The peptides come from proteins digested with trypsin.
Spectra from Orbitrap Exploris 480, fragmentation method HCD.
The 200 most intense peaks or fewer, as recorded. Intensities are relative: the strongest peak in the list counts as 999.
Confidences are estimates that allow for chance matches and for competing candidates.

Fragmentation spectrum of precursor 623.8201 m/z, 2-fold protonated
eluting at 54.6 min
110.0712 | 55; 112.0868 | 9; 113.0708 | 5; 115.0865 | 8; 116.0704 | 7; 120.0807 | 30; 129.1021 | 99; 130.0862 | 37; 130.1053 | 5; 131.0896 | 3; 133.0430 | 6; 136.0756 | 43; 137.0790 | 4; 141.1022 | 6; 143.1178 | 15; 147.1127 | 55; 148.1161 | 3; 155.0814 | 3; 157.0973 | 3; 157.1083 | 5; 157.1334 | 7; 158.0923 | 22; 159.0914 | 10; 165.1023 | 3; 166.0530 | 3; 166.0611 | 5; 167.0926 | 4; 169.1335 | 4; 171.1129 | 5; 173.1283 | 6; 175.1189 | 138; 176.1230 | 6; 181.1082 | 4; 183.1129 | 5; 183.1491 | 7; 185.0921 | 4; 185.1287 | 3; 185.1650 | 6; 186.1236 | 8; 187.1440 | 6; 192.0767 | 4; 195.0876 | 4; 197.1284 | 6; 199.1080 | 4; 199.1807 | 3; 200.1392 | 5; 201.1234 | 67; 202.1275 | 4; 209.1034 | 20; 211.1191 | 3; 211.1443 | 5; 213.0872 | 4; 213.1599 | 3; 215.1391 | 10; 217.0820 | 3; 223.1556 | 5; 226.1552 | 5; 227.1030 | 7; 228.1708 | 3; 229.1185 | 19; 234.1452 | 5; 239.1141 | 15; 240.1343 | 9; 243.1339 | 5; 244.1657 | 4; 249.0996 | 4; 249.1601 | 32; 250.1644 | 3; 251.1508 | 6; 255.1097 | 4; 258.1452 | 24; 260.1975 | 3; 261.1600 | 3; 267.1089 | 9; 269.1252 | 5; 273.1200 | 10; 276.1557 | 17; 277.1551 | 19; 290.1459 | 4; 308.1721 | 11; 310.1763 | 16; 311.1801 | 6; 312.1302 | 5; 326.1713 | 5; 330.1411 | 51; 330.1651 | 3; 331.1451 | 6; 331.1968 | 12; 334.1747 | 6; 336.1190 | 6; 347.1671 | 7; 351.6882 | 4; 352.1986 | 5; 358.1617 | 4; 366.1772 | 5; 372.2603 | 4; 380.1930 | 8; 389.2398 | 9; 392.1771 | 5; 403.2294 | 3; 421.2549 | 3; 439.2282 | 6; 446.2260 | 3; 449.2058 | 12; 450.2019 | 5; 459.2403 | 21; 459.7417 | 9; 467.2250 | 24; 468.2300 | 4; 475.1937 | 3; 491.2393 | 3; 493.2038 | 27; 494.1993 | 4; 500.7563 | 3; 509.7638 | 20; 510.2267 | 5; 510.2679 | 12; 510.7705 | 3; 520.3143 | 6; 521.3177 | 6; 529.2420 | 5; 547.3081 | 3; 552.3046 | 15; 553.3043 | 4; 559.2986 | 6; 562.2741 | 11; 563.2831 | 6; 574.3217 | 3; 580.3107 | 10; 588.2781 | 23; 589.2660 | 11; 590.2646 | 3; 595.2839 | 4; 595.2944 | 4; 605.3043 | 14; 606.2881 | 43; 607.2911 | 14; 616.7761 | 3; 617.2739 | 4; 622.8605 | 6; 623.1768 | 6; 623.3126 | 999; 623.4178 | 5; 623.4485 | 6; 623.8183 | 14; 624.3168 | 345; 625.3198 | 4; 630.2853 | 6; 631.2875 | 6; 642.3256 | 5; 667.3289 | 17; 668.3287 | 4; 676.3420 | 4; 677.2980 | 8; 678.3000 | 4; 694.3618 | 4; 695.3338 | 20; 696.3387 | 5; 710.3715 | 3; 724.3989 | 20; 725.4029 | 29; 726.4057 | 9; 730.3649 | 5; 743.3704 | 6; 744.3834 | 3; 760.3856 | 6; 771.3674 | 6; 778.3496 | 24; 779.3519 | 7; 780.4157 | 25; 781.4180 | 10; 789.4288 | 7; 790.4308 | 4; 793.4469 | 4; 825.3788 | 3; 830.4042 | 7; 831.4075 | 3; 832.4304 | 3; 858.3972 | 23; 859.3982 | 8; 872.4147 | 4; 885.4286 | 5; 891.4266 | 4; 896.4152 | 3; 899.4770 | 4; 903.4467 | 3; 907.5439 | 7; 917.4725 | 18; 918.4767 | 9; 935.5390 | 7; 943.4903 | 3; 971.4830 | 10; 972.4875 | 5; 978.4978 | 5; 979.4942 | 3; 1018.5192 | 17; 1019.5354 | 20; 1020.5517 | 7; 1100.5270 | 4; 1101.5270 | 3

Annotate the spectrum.
y1 +K 147.1127
y2 +E 276.1557
y3 +L 389.2398
y4 +Y 552.3046
y5 +D 667.3289
y6 +I 780.4157
y7 +H 917.4725
y7++ 459.2403
y8 +T 1018.5192
y8++ 509.7638
b2 +DI 229.1185
b3 +T 330.1651
b4 +H 467.2250
b5 +I 580.3107
b6 +D 695.3338
b7 +Y 858.3972
b8 +L 971.4830
b9 +E 1100.5270
y1-H2O 129.1021
y1-NH3 130.0862
y2-H2O 258.1452
y8-H2O++ 500.7563
a2 201.1234
a4 439.2282
a7 830.4042
a8 943.4903
precursor++ 623.8183
ITH internal 352.1986
HID internal 366.1772
HIDY internal 529.2420
Imm-H 110.0712
Imm-Y 136.0756
y1-H2O isotope 130.1053
y1-NH3 isotope 131.0896
Imm-Y isotope 137.0790
y1 isotope 148.1161
a2 isotope 202.1275
y7++ isotope 459.7417
b4 isotope 468.2300
y8++ isotope 510.2679
y8++ 2nd isotope 510.7705
y4 isotope 553.3043
y5 isotope 668.3287
b6 isotope 696.3387
y6 isotope 781.4180
a7 isotope 831.4075
b7 isotope 859.3982
y7 isotope 918.4767
b8 isotope 972.4875
b9 isotope 1101.5270

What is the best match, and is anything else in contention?
DITHIDYLEK
ID confidence: confident, 99%

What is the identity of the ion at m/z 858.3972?
The peak at m/z 858.3972 belongs to b7, i.e. the first 7 residues (DITHIDY), charge 1+.

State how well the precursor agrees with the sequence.
Expected m/z 623.8193; deviation +1.2 ppm.